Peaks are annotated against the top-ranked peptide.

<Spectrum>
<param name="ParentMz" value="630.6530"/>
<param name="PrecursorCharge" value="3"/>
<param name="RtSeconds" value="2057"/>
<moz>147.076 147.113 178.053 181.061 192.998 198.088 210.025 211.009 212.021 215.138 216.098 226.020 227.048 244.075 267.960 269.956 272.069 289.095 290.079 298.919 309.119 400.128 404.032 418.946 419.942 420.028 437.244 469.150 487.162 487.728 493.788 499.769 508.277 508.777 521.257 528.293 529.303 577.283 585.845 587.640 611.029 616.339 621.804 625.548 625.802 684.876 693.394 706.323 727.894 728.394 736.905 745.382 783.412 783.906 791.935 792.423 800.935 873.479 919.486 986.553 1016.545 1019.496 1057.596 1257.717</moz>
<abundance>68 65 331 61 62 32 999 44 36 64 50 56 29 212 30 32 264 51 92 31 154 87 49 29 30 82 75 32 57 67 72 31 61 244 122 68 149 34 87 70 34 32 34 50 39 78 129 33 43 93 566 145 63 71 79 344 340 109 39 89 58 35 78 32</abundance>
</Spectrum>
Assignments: 147.113 -> y1 +K | 616.339 -> y5 | 745.382 -> y6 +E | 873.479 -> y7 +K | 437.244 -> y7(2+) | 986.553 -> y8 +L | 493.788 -> y8(2+) | 1057.596 -> y9 +A | 529.303 -> y9(2+) | 585.845 -> y10(2+) +L | 1257.717 -> y11 +S | 693.394 -> y12(2+) +Q | 736.905 -> y13(2+) +S | 800.935 -> y14(2+) +Q | 587.640 -> y15(3+) +C[+57.0215] | 290.079 -> b2 +EC[+57.0215] | 684.876 -> y12-NH3(2+) | 727.894 -> y13-H2O(2+) | 728.394 -> y13-NH3(2+) | 791.935 -> y14-H2O(2+) | 792.423 -> y14-NH3(2+) | 272.069 -> b2-H2O | 400.128 -> b3-H2O | 487.162 -> b4-H2O | 198.088 -> int QS-H2O | 216.098 -> int QS | 289.095 -> int C[+57.0215]Q
Match: EC[+57.0215]QSQSLALKEQNNLK (confidence 0.99)
Precursor error: +3.1 ppm; Intensity explained: 48%; Cleavages seen: 12 of 15; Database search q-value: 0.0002; Protein: Zinc finger protein 8 (ZNF8, P17098); Location: 142-157; Taxon: Homo sapiens; Order taken from the database: Q12-L15

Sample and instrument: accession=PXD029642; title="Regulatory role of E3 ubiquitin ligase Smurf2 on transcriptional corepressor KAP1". Taxonomy: Homo sapiens. Sample conditions: strain: HEK293T; material: cells; genotype: FLAG-KAP1 overexpression. Digested with trypsin. How were the spectra acquired? On Q Exactive, using HCD.